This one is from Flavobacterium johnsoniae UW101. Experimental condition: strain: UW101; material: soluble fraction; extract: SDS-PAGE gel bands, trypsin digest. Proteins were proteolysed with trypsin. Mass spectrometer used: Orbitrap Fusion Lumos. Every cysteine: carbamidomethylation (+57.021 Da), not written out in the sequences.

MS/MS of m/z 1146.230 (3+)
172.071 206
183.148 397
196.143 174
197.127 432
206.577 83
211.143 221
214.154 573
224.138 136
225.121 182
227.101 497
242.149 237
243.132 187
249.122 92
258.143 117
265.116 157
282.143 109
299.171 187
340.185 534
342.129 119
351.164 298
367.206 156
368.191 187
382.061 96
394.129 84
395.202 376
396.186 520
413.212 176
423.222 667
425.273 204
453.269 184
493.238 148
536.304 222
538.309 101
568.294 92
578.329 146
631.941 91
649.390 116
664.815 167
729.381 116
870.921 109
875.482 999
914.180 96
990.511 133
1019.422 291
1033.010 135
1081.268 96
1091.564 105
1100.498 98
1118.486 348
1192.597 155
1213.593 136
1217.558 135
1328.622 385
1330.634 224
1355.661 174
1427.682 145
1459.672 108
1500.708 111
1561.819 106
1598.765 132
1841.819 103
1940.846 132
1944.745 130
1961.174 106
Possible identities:
  QLGNPIVSTSIRDEDDVIEYTTDPELIFEK (probable)
Monoisotopic mass: 3435.6933 Da | Matched intensity: 61% | From protein: Translation factor SUA5 (Fjoh_2922, A5FFS3) | Residues: 135-164 | Observed mass: 3435.668 Da | Order taken from the database: Q1-L2, P5-D16, V17-E19, P24-E25, F28-K30
Marked peaks:
172.071 GN internal
183.148 PI-CO internal
211.143 PI internal
214.154 a2
224.138 b2-H2O
225.121 b2-NH3
227.101 PE internal
242.149 b2
243.132 IE internal
258.143 y2-H2O
265.116 YT internal
282.143 b3-NH3
299.171 b3
340.185 PEL internal
342.129 DPE internal
395.202 b4-H2O
396.186 b4-NH3
413.212 b4
423.222 y3
453.269 PELI internal
493.238 b5-NH3
536.304 y4
649.390 y5
729.381 PELIFE internal
870.921 b16^2
875.482 y7
990.511 y8
1033.010 b19-NH3^2
1091.564 y9
1192.597 y10
1355.661 y11